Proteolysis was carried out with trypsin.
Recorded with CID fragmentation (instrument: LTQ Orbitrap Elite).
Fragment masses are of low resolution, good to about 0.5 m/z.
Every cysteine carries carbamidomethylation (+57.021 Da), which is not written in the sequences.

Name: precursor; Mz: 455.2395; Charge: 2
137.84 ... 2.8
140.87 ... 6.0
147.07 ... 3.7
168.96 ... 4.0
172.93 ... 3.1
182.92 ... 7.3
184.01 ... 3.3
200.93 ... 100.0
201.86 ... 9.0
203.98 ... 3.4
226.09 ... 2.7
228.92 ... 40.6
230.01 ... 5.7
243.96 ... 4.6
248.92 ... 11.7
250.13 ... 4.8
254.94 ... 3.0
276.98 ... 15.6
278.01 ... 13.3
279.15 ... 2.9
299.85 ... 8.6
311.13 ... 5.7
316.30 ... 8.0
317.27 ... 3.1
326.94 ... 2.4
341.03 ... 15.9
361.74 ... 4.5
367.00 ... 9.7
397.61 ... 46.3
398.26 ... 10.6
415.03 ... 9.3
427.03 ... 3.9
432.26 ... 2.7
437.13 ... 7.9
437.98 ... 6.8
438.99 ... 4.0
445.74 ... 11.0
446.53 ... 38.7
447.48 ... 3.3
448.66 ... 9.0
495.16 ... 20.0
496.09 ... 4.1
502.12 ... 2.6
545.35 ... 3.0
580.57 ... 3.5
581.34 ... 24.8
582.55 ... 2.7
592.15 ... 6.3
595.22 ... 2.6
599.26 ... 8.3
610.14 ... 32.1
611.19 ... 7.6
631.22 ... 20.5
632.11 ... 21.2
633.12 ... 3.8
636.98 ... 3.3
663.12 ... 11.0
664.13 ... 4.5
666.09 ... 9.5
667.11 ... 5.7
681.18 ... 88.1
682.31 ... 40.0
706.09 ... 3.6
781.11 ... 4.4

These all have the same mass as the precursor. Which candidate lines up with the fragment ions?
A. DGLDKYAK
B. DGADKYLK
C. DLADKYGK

Choose C, DLADKYGK. Matched b and y fragment ions: 4 for A, 5 for B and 12 for C.

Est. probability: 0.99
Ion assignments: 147.07 = y1, 200.93 = a2, 203.98 = y2, 228.92 = b2, 299.85 = b3, 341.03 = y6++, 367.00 = y3, 397.61 = y7++, 415.03 = b4, 446.53 = p-H2O++, 495.16 = y4, 496.09 = y4 isotope, 592.15 = y5-H2O, 610.14 = y5, 611.19 = y5 isotope, 663.12 = y6-H2O, 681.18 = y6, 682.31 = y6 isotope, 706.09 = b6